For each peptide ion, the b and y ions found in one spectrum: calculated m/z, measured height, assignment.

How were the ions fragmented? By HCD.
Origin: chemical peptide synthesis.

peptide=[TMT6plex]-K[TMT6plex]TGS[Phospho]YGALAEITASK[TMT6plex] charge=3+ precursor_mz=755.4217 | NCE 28
294.22 3 b1++
376.28 25 y1+
456.75 9 b4++
463.31 49 y2+
534.34 45 y3+
566.79 8 b6++
602.31 39 b7++
635.39 94 y4+
658.85 60 b8++
694.37 61 b9++
748.48 50 y5+
758.89 100 b10++
815.44 82 b11++
865.96 9 b12++
877.52 32 y6+
901.48 18 b13++
944.99 9 b14++
948.56 24 y7+
1061.64 7 y8+
1352.76 4 y11+

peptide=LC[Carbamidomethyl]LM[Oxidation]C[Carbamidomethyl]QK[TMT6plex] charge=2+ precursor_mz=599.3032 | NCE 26
274.12 78 b2+
376.28 46 y1+
387.21 34 b3+
406.20 28 y4++
462.75 100 y5++
504.33 42 y2+
534.24 27 b4+
542.76 67 y6++
664.36 91 y3+
811.40 68 y4+
924.48 69 y5+

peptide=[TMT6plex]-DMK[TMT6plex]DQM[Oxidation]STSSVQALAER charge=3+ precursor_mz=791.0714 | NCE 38
175.12 40 y1+
304.16 4 y2+
345.20 23 b1+
375.20 7 y3+
417.25 6 b3++
474.76 100 b4++
476.24 5 b2+
488.28 6 y4+
538.79 29 b5++
559.32 11 y5+
612.31 5 b6++
655.83 3 b7++
687.38 13 y6+
706.35 3 b8++
749.87 4 b9++
793.38 12 b10++
842.92 4 b11++
873.48 13 y8+
906.95 6 b12++
942.47 4 b13++
948.52 5 b4+
960.51 22 y9+
999.01 2 b14++
1014.01 2 y16++
1034.53 2 b15++
1061.56 18 y10+
1099.05 3 b16++
1148.59 19 y11+
1423.68 3 y13+

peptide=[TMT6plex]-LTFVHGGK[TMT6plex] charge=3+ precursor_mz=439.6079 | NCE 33
314.19 49 y4++
343.25 7 b1+
363.73 1 y5++
376.28 5 y1+
414.25 6 b5++
433.30 19 y2+
442.76 2 b6++
444.30 25 b2+
471.27 1 b7++
487.78 1 y7++
490.32 100 y3+
591.37 53 b3+
627.38 15 y4+
690.44 37 b4+